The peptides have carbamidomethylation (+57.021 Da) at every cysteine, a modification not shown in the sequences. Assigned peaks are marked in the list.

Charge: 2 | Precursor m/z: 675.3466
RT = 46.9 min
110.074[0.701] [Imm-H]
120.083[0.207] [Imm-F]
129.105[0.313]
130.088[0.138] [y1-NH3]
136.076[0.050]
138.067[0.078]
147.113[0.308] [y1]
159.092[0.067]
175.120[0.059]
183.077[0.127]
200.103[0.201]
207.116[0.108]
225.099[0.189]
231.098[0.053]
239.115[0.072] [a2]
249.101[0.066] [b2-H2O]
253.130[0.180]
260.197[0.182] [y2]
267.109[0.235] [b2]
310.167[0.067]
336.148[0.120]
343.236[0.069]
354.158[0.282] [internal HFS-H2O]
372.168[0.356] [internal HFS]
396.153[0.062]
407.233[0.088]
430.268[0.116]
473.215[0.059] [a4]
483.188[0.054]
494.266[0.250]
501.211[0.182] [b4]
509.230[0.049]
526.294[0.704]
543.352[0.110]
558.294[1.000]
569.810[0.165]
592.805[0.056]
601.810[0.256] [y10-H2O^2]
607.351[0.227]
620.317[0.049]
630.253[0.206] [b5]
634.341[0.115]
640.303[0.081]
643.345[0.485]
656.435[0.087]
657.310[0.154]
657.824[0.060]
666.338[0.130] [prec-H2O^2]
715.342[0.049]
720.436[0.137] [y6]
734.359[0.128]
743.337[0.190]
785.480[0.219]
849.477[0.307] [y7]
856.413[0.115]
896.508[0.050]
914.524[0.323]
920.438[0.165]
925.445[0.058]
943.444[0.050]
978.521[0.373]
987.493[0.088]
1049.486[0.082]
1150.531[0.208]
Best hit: EHFSEVFVDLK
Confidence: fairly confident
Other contenders: none found
PTMs: none
Elemental formula: C63H92N14O19
Precursor neutral mass: 1348.679 Da
Order taken from the database: E1-H2, F3-S4, V6-D9

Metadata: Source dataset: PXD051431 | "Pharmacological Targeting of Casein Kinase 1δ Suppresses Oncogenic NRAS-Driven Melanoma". The material is from Homo sapiens. The study asks how oncogenic NRAS Q61 mutants are stabilised in melanoma and identifies CK1δ and the deubiquitinase USP46 as regulators. Tandem affinity purification coupled to mass spectrometry was used to find interactors of FLAG-S-tagged NRAS Q61R and USP46, compared with an empty vector control, in melanoma cells. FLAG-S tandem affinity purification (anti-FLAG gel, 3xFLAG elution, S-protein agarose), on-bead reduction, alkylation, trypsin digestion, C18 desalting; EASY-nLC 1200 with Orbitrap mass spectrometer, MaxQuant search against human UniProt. Sample conditions: strain: SK-MEL-103; material: cells; treatment: bait: FLAG-S-NRAS Q61R; extract: tandem affinity purification (anti-FLAG then S-protein). enzyme=trypsin. Acquisition details: instrument Q Exactive, fragmentation HCD.